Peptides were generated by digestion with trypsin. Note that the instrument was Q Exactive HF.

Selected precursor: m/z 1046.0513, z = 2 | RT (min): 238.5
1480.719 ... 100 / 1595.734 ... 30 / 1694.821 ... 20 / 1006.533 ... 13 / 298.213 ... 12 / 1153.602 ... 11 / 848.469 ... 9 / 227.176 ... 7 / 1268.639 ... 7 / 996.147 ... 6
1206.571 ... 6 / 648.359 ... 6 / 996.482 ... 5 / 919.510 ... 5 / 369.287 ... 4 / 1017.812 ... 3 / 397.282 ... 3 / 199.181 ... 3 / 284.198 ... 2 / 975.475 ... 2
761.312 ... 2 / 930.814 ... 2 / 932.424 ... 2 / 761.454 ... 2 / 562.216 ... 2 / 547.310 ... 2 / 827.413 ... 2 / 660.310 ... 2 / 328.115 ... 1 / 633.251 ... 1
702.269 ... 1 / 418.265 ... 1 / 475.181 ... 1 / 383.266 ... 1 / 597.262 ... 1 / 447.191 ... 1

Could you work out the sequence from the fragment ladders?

The precursor appears at m/z 1046.0513 with charge 2+; its neutral mass is 2090.088 Da.

y series from the C-terminal end, starting value H2O + H+ (19.018):
y? 418.265: +399.247 = a gap that this step does not resolve
y? 547.310: +129.045 = E
y? 648.359: +101.049 = T
y? 848.469: +200.110 = a gap (could be L/I + S, or T + V, in either order)
y? 919.510: +71.041 = A
y? 1006.533: +87.023 = S
y? 1153.602: +147.069 = F
y? 1268.639: +115.037 = D
y? 1480.719: +212.080 = a gap (could be D + P, in either order)
y? 1595.734: +115.015 = D
y? 1694.821: +99.087 = V
From the last y ion to the whole peptide (MH+): 396.27 = a gap that this step does not resolve

b series, reading in from the N-terminus, initial value a proton (1.007):
b2 227.176: +226.169 = tentatively L/I + L/I
b3 298.213: +71.037 = A
b4 397.282: +99.069 = V

Partial sequence: <226.169>AVVD<212.080>DFSA<200.110>TE<399.247>.

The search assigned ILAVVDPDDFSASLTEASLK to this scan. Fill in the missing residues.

226.169 Da is IL, whose residues add up to 226.168.
212.080 Da is PD, whose residues add up to 212.080.
200.110 Da is SL, whose residues add up to 200.116.
399.247 Da is ASLK, whose residues add up to 399.248.
Calculated mass 2090.078 Da; observed 2090.088 Da.

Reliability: 99%
Identified fragments: y14 1480.719, y15 1595.734, y16 1694.821, y10 1006.533, b3 298.213, y11 1153.602, y8 848.469, b2 227.176, y12 1268.639, y6 648.359, y9 919.510, a4 369.287, b4 397.282, a2 199.181, int(LAV) 284.198, int(PDDFS) 562.216, y5 547.310, int(DPD) 328.115, int(PDDFSA) 633.251, y4 418.265, int(PDDF) 475.181, int(LAVV) 383.266